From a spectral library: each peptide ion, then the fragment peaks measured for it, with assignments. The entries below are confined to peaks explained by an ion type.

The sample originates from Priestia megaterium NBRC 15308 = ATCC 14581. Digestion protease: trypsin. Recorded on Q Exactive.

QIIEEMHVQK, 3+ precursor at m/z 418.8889
[
    101.071 [9] (a1)
    102.055 [18] (Imm-E)
    104.053 [46] (Imm-M)
    110.071 [92] (Imm-H)
    129.102 [100] (y1-H2O)
    130.086 [63] (y1-NH3)
    147.113 [62] (y1)
    214.155 [13] (a2)
    224.139 [42] (b2-H2O)
    257.160 [11] (y2-H2O)
    258.144 [18] (y2-NH3)
    275.170 [8] (y2)
    337.224 [14] (b3-H2O)
    368.174 [9] (int(MHV))
    374.239 [16] (y3)
    380.137 [12] (int(EMH-H2O))
    398.149 [9] (int(EMH))
    466.266 [13] (b4-H2O)
    497.217 [5] (int(EMHV))
    511.301 [14] (y4)
    595.308 [22] (b5-H2O)
    642.338 [6] (y5)
    726.344 [14] (b6-H2O)
    753.366 [6] (y6-H2O)
    863.406 [14] (b7-H2O)
    882.418 [12] (y7-H2O)
]
Confidence: near certain